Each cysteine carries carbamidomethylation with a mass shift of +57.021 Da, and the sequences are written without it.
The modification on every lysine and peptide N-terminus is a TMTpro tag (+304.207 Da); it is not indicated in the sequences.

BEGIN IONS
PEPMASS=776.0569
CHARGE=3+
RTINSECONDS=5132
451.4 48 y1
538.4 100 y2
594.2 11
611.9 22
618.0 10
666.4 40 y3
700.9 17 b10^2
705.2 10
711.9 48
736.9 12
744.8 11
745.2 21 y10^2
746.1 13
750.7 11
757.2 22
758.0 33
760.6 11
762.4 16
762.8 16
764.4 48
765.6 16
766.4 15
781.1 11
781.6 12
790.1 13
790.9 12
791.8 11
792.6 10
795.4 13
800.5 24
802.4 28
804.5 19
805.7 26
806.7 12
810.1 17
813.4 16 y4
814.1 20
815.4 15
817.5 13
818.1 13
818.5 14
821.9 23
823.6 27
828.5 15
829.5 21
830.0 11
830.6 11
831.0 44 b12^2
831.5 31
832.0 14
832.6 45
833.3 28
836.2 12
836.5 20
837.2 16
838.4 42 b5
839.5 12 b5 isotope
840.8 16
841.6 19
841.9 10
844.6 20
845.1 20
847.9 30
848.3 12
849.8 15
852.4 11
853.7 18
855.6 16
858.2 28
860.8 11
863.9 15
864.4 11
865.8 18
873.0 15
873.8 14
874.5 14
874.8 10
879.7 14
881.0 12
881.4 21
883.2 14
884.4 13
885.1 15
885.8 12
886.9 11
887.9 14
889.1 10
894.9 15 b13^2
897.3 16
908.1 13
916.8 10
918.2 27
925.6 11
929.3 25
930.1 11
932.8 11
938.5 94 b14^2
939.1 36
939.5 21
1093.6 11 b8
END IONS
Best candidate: NGSDCPGTFCLFQSK
Estimated confidence: strong
Chemical formula: C88[13C]14H158N22[15N]4O31S2 | Bonds covered: 7 of 14 | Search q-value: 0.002

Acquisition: This sample is of Macaca mulatta origin. The sample: run type: fraction series; material: seminal fluid; mixed conditions: pre-THC, moderate THC, heavy THC and post-discontinuation samples plus pooled reference. Digestion protease: trypsin. For these measurements the instrument was Orbitrap Fusion. Fragments were measured at unit resolution, so match them within 0.5 m/z.